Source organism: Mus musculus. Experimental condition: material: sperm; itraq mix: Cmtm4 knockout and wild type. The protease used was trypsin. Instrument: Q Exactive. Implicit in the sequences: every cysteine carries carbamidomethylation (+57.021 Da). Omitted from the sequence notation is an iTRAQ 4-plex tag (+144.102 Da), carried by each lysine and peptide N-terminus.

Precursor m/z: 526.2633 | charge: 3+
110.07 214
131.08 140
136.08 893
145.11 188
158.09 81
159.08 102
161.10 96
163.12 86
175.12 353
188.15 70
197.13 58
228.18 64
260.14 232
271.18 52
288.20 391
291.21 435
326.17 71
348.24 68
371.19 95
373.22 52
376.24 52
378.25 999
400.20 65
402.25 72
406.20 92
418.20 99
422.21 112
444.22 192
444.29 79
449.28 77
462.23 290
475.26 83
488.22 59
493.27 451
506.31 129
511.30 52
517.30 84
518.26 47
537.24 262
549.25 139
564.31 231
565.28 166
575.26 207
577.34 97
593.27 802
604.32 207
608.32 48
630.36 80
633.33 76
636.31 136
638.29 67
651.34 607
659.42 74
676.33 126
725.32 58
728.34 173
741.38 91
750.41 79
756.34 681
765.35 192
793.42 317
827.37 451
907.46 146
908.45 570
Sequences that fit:
1. DTTMYAVSADSK (firm, 99%)
Molecular formula: C61[13C]6H109N15[15N]2O24S; Calculated mass: 1575.7694 Da; Error: -0.8 ppm; Intensity explained: 59%; Backbone bonds with an ion: 11 of 11; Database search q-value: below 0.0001; Source protein: Mitochondrial-processing peptidase subunit alpha (Pmpca, Q9DC61); Precursor neutral mass: 1575.768 Da
Fragment annotation: 378.25: y2; 136.08: Y immonium; 593.27: b4; 756.34: b5; 651.34: y5; 493.27: y3; 827.37: b6; 291.21: y1; 462.23: b3; 260.14: b1; 564.31: y4; 575.26: b4-18; 444.22: b3-18; 145.11: intact tag; 728.34: a5; 565.28: a4; 131.08: internal SA-28; 159.08: internal SA; 406.20: y10^3+; 475.26: y3-18; 750.41: y6; 633.33: y5-18